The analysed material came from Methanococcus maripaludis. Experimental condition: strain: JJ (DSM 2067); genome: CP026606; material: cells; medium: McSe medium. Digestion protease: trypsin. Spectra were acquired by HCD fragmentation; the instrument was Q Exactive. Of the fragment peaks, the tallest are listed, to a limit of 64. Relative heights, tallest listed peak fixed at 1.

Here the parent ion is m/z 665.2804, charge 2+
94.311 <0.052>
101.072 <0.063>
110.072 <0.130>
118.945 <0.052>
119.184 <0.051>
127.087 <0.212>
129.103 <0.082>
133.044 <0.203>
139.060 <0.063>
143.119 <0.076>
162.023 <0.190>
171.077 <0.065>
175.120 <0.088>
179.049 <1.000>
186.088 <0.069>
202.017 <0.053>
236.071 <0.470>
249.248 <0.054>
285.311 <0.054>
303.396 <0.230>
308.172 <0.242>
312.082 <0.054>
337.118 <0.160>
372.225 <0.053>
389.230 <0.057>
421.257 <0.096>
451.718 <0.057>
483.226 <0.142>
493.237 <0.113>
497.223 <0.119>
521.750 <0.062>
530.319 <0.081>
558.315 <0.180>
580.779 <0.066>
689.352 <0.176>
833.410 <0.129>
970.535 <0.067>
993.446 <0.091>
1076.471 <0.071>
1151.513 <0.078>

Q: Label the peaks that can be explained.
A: 179.049 -> y1 +C[Carbamidomethyl], 236.071 -> y2 +G, 337.118 -> y3 +T, 308.172 -> b3 +VAH, 421.257 -> b4 +I, 558.315 -> b5 +H, 689.352 -> b6 +M, 833.410 -> b8 +SG, 993.446 -> b9 +C[Carbamidomethyl], 497.223 -> b9++, 1151.513 -> b11 +TG, 1076.471 -> b10-H2O, 143.119 -> a2, 530.319 -> a5, 110.072 -> imm(H), 133.044 -> imm(C(cam))

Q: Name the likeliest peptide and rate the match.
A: VAHIHMSGC[Carbamidomethyl]TGC[Carbamidomethyl]
Est. probability: 0.99

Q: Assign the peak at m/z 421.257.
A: m/z: 421.257 | Ion: b4 | Description: the first 4 residues (VAHI), charge 1+

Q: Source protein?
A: Coenzyme F420 hydrogenase subunit gamma (frhG, A0A7J9P684), residues 4 to 15; number of other genes with the same peptide: 3.

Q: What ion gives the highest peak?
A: m/z 179.049 is due to y1, that is, the last residue (C), charge 1+.

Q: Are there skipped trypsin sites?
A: Count: 0.